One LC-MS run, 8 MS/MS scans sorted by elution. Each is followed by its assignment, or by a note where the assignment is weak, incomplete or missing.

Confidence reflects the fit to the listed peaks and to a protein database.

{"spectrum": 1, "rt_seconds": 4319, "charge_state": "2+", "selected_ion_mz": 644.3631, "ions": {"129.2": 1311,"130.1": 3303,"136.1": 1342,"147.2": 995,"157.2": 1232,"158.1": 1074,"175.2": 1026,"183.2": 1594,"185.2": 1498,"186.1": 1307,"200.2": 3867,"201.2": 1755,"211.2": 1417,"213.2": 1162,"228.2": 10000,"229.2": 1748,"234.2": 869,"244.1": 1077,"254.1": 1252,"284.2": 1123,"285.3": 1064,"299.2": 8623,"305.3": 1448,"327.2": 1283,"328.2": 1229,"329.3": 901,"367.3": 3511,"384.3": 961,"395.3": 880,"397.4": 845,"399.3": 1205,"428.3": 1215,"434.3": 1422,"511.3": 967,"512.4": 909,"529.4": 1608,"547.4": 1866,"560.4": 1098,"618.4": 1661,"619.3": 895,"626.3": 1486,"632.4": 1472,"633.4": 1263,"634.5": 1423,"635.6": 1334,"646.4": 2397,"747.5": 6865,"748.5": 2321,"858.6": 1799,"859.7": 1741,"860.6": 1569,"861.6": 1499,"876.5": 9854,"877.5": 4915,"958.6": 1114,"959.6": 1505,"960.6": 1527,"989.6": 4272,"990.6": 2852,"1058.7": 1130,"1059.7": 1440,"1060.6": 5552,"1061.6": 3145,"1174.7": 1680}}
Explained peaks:
| m/z | ion |
|---|---|
| 147.2 | y1 |
| 234.2 | y2 |
| 305.3 | y3 |
| 547.4 | y5 |
| 646.4 | y6 |
| 747.5 | y7 |
| 876.5 | y8 |
| 989.6 | y9 |
| 1060.6 | y10 |
| 1174.7 | y11 |
| 228.2 | b2 |
| 299.2 | b3 |
| 129.2 | y1-18 |
| 130.1 | y1-17 |
| 529.4 | y5-18 |
| 211.2 | b2-17 |
| 395.3 | b4-17 |
| 200.2 | a2 |
| 384.3 | a4 |
| 748.5 | y7 M+1 |
| 877.5 | y8 M+1 |
| 990.6 | y9 M+1 |
| 1061.6 | y10 M+1 |
Interpretation: INALETVT(+27.99)IASK
Chance of being right: 75%
Could also be: INALETVTIAS(+27.99)K (5%)
The doubt is over which residue is modified.

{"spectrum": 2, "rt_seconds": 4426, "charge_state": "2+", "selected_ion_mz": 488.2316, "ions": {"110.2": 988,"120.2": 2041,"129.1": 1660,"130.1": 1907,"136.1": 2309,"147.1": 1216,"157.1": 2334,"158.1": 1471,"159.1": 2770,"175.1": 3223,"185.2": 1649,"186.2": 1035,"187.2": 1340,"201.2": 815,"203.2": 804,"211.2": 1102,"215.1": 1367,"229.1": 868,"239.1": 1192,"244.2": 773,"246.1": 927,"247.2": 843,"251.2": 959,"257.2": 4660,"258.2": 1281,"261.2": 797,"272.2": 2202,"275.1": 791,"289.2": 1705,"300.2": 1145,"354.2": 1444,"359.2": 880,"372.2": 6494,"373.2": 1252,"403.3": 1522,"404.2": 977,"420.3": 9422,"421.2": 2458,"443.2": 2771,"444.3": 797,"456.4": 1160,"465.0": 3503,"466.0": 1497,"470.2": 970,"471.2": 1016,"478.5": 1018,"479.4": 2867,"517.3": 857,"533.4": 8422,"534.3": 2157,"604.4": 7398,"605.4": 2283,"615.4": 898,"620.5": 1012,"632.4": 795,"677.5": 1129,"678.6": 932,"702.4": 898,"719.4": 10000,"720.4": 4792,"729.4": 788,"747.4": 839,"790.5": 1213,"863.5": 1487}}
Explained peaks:
| m/z | ion |
|---|---|
| 175.1 | y1 |
| 289.2 | y2 |
| 420.3 | y3 |
| 533.4 | y4 |
| 604.4 | y5 |
| 719.4 | y6 |
| 257.2 | b2 |
| 372.2 | b3 |
| 443.2 | b4 |
| 157.1 | y1-18 |
| 272.2 | y2-17 |
| 403.3 | y3-17 |
| 702.4 | y6-17 |
| 239.1 | b2-18 |
| 354.2 | b3-18 |
| 130.1 | a1 |
| 229.1 | a2 |
| 479.4 | prec-18(2+) |
| 373.2 | b3 M+1 |
| 421.2 | y3 M+1 |
| 444.3 | b4 M+1 |
| 534.3 | y4 M+1 |
| 605.4 | y5 M+1 |
| 720.4 | y6 M+1 |
Interpretation: (+27.99)-EVDAIMNR
Chance of being right: 85%
Could also be: none

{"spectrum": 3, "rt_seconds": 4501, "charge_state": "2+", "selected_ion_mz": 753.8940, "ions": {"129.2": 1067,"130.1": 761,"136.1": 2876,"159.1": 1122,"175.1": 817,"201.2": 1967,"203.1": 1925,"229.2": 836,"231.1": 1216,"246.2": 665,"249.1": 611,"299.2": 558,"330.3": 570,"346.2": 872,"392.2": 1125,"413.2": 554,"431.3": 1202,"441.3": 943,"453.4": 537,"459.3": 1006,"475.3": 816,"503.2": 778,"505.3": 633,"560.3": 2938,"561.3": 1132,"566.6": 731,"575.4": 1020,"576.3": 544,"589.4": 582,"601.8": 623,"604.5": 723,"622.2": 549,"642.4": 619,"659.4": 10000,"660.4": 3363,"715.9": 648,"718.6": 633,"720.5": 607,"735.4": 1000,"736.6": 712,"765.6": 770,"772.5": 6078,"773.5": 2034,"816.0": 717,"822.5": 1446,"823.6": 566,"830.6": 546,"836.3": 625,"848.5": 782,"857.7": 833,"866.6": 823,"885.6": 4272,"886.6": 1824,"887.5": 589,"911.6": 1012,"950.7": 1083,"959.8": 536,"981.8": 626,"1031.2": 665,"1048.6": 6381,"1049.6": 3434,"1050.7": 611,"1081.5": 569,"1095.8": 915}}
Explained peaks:
| m/z | ion |
|---|---|
| 175.1 | y1 |
| 659.4 | y6 |
| 330.3 | y6(2+) |
| 772.5 | y7 |
| 885.6 | y8 |
| 1048.6 | y9 |
| 231.1 | b2 |
| 346.2 | b3 |
| 459.3 | b4 |
| 622.2 | b5 |
| 735.4 | b6 |
| 848.5 | b7 |
| 642.4 | y6-17 |
| 441.3 | b4-18 |
| 830.6 | b7-18 |
| 203.1 | a2 |
| 431.3 | a4 |
| 136.1 | imm(Y) |
| 660.4 | y6 M+1 |
| 773.5 | y7 M+1 |
| 886.6 | y8 M+1 |
| 1049.6 | y9 M+1 |
Interpretation: TEN(+0.98)LYILPASQTR
Chance of being right: 99%
Could also be: none

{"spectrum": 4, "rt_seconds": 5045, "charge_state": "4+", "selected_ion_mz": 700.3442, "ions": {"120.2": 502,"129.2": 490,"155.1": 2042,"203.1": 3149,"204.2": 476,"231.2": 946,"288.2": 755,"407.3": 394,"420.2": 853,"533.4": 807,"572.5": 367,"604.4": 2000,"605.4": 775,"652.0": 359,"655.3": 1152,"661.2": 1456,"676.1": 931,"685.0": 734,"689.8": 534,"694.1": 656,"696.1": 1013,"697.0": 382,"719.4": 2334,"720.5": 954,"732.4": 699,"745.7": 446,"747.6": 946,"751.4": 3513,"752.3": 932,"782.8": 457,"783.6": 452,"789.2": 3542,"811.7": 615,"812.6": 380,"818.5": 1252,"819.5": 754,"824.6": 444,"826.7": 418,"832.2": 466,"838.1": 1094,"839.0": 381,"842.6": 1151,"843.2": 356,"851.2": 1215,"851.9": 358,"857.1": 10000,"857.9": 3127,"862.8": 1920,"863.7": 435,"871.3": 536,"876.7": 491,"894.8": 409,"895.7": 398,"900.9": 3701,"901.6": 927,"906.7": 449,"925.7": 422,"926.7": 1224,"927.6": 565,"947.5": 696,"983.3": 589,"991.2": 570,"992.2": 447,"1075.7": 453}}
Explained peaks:
| m/z | ion |
|---|---|
| 420.2 | y3 |
| 533.4 | y4 |
| 604.4 | y5 |
| 719.4 | y6 |
| 818.5 | y7 |
| 947.5 | y8 |
| 1075.7 | y9 |
| 906.7 | y16(2+) |
| 751.4 | y21(3+) |
| 789.2 | y22(3+) |
| 857.1 | y24(3+) |
| 900.9 | y25(3+) |
| 231.2 | b2 |
| 288.2 | b3 |
| 862.8 | b17(2+) |
| 926.7 | b18(2+) |
| 991.2 | b19(2+) |
| 661.2 | b19(3+) |
| 203.1 | a2 |
| 407.3 | a4 |
| 120.2 | imm(F) |
| 720.5 | y6 M+1 |
Interpretation: VMGFIGGTSDRPAPISDKEVDAIMNR and a sodium ion in place of a proton (+21.982 Da), position not fixed by the fragments
Chance of being right: 90%
Could also be: none

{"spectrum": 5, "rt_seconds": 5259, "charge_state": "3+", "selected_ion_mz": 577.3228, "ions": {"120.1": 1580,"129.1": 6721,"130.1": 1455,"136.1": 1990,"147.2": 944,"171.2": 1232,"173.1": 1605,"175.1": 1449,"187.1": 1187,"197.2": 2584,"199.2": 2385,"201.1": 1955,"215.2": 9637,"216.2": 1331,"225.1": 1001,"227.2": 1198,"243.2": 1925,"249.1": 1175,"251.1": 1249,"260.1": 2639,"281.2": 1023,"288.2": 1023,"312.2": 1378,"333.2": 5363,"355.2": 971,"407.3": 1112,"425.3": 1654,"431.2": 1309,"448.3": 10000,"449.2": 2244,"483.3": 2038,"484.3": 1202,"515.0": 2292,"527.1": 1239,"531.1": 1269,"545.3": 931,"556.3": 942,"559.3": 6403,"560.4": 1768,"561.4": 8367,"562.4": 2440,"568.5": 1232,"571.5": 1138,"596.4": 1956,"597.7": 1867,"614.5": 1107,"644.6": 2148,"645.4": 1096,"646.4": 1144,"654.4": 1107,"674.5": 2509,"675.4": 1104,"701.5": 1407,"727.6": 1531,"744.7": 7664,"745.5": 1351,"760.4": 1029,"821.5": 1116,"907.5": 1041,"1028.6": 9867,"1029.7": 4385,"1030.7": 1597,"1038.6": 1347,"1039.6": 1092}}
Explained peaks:
| m/z | ion |
|---|---|
| 175.1 | y1 |
| 333.2 | y3 |
| 448.3 | y4 |
| 561.4 | y5 |
| 281.2 | y5(2+) |
| 674.5 | y6 |
| 1028.6 | y10 |
| 515.0 | y10(2+) |
| 644.6 | y12(2+) |
| 744.7 | y14(2+) |
| 243.2 | b2 |
| 431.2 | y4-17 |
| 312.2 | b3-18 |
| 425.3 | b4-18 |
| 556.3 | b5-18 |
| 1038.6 | b10-18 |
| 215.2 | a2 |
| 571.5 | prec-18(3+) |
| 449.2 | y4 M+1 |
| 562.4 | y5 M+1 |
| 675.4 | y6 M+1 |
| 1029.7 | y10 M+1 |
| 1039.6 | b10-18 M+1 |
Interpretation: EISLMKPGSLLIN(+0.98)ASR
Chance of being right: 99%
Could also be: none

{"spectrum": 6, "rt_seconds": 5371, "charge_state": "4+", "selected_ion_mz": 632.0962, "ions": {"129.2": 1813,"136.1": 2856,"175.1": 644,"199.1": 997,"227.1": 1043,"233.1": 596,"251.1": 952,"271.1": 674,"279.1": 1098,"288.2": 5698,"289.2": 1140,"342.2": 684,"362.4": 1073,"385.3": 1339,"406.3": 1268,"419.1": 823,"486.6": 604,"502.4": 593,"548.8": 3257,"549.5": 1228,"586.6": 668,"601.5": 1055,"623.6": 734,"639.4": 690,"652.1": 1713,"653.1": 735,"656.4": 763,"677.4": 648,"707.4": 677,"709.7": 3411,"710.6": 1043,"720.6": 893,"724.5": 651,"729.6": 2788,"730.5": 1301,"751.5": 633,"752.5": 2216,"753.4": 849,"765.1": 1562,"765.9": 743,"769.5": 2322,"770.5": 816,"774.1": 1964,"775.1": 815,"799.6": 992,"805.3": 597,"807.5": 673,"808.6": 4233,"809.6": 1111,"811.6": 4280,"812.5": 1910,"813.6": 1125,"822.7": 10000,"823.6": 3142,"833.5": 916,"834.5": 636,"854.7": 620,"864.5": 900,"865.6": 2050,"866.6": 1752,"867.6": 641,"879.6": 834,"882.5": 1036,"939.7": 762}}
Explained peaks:
| m/z | ion |
|---|---|
| 175.1 | y1 |
| 288.2 | y2 |
| 502.4 | y4 |
| 601.5 | y5 |
| 811.6 | y7 |
| 406.3 | y7(2+) |
| 939.7 | y8 |
| 652.1 | y11(2+) |
| 709.7 | y12(2+) |
| 774.1 | y13(2+) |
| 822.7 | y14(2+) |
| 548.8 | y14(3+) |
| 586.6 | y15(3+) |
| 656.4 | b6 |
| 769.5 | b7 |
| 882.5 | b8 |
| 720.6 | b13(2+) |
| 765.1 | y13-18(2+) |
| 639.4 | b6-17 |
| 751.5 | b7-18 |
| 752.5 | b7-17 |
| 864.5 | b8-18 |
| 385.3 | b7(2+) or y3-18 |
| 753.4 | b7-17 M+1 |
| 770.5 | b7 M+1 |
| 812.5 | y7 M+1 |
Interpretation: QGNKVELLPEN(+0.98)SEFKPIVVDLR
Chance of being right: 95%
Could also be: none

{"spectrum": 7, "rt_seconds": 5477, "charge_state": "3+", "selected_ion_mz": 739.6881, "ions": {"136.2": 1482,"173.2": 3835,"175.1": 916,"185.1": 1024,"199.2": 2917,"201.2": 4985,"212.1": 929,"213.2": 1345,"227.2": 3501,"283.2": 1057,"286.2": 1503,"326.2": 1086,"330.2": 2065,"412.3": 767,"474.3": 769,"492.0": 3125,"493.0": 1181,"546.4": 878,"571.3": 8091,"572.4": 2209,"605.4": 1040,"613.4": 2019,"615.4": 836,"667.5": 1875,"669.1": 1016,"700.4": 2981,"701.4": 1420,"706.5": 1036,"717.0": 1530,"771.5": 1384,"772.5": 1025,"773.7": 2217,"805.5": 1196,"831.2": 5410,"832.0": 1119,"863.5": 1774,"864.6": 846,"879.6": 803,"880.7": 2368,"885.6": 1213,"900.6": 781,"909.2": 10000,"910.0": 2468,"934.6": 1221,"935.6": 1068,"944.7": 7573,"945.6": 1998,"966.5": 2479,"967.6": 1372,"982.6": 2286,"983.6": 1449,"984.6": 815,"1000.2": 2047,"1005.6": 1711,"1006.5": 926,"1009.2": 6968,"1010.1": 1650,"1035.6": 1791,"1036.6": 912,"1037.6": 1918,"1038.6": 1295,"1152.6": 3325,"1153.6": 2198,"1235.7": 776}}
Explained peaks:
| m/z | ion |
|---|---|
| 175.1 | y1 |
| 474.3 | y4 |
| 571.3 | y5 |
| 286.2 | y5(2+) |
| 700.4 | y6 |
| 771.5 | y7 |
| 885.6 | y8 |
| 982.6 | y9 |
| 492.0 | y9(2+) |
| 667.5 | y12(2+) |
| 717.0 | y13(2+) |
| 773.7 | y14(2+) |
| 831.2 | y15(2+) |
| 880.7 | y16(2+) |
| 909.2 | y17(2+) |
| 944.7 | y18(2+) |
| 1009.2 | y19(2+) |
| 201.2 | b2 |
| 330.2 | b3 |
| 1035.6 | b10 |
| 1235.7 | b12 |
| 1000.2 | y19-18(2+) |
| 863.5 | b17-18(2+) |
| 173.2 | a2 |
| 572.4 | y5 M+1 |
| 701.4 | y6 M+1 |
| 983.6 | y9 M+1 |
| 1036.6 | b10 M+1 |
Interpretation: AEEAGVDLVEISPNAEPPVCR with a sodium ion in place of a proton (+21.982 Da); the site is not settled
Chance of being right: 40%
Could also be: none

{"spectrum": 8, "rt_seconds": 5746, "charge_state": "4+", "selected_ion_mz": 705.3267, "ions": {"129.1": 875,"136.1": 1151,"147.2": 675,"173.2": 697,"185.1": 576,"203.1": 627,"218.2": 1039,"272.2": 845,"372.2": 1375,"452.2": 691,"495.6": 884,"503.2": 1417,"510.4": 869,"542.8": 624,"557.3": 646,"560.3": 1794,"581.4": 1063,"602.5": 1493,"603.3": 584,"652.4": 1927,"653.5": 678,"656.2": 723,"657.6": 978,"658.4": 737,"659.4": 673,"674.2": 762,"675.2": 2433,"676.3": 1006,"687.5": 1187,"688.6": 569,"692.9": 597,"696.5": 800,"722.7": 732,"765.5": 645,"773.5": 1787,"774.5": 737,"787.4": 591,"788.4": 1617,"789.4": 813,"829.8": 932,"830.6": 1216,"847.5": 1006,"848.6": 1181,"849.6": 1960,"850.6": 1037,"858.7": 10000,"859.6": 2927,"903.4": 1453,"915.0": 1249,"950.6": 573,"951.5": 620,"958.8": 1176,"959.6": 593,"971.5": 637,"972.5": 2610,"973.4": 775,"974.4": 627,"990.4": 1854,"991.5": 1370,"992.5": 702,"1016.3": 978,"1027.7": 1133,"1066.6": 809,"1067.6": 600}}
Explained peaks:
| m/z | ion |
|---|---|
| 147.2 | y1 |
| 218.2 | y2 |
| 510.4 | y4 |
| 581.4 | y5 |
| 652.4 | y6 |
| 765.5 | y7 |
| 951.5 | y9 |
| 1066.6 | y10 |
| 602.5 | y11(2+) |
| 773.5 | y14(2+) |
| 858.7 | y16(2+) |
| 915.0 | y17(2+) |
| 958.8 | y18(2+) |
| 1016.3 | y19(2+) |
| 372.2 | b3 |
| 503.2 | b4 |
| 675.2 | b6 |
| 788.4 | b7 |
| 903.4 | b8 |
| 452.2 | b8(2+) |
| 990.4 | b9 |
| 1027.7 | b19(2+) |
| 129.1 | y1-18 |
| 849.6 | y16-18(2+) |
| 972.5 | b9-18 |
| 136.1 | imm(Y) |
| 653.5 | y6 M+1 |
| 676.3 | b6 M+1 |
| 789.4 | b7 M+1 |
| 991.5 | b9 M+1 |
| 1067.6 | y10 M+1 |
Interpretation: HCMMN[+0.9840]GLDSIGLTLQHDDAIAAYEAK
Chance of being right: 80%
Could also be: none

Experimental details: Digestion: trypsin. Mass spectrometer Orbitrap Fusion, fragmentation HCD. The fragment scans are low resolution (about ±0.5 m/z).